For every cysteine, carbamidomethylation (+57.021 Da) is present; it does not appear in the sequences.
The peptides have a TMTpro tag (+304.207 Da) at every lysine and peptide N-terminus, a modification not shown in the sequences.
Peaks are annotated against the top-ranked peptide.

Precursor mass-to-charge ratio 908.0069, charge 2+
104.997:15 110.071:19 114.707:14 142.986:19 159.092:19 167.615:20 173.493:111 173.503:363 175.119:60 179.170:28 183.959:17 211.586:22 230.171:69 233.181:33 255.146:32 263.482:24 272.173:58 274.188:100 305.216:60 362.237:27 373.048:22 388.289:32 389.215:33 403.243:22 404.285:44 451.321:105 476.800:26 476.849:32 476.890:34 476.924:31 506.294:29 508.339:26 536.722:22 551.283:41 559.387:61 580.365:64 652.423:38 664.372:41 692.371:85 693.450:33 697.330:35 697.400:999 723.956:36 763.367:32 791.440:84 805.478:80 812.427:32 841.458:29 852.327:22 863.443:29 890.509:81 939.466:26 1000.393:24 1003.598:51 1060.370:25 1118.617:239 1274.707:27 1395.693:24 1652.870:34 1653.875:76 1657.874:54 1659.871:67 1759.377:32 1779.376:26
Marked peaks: 175.12 is y1 +R, 272.17 is y2 +P, 697.40 is y6, 812.43 is y7 +D, 362.24 is b1 +G, 506.29 is b3 +GS, 692.37 is b4 +W, 791.44 is b5 +V, 890.51 is b6 +V, 1003.60 is b7 +I, 1118.62 is b8 +D, 255.15 is y2-NH3, 664.37 is a4, 159.09 is Imm-W, 305.22 is tag ion
Candidate peptides: {"GGSWVVIDPTINPR": "high"}
Modifications: only the fixed ones
Chemical formula: C76[13C]7H132N20[15N]2O23
Calculated mass: 1814.0011 Da
Mass error: -1.0 ppm
Backbone bonds with an ion: 9 of 13
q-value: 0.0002
Source protein: Acetyl-CoA carboxylase 1 (Acaca, Q5SWU9)
Protein positions: 2089-2102
Precursor neutral mass: 1813.999 Da
Residues whose order the peaks leave open: G2-S3, P9-N12

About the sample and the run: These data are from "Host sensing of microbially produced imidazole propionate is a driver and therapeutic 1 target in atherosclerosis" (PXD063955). organism=Mus musculus. Proteins were subjected to digestion with trypsin. These are HCD spectra acquired on Orbitrap Fusion.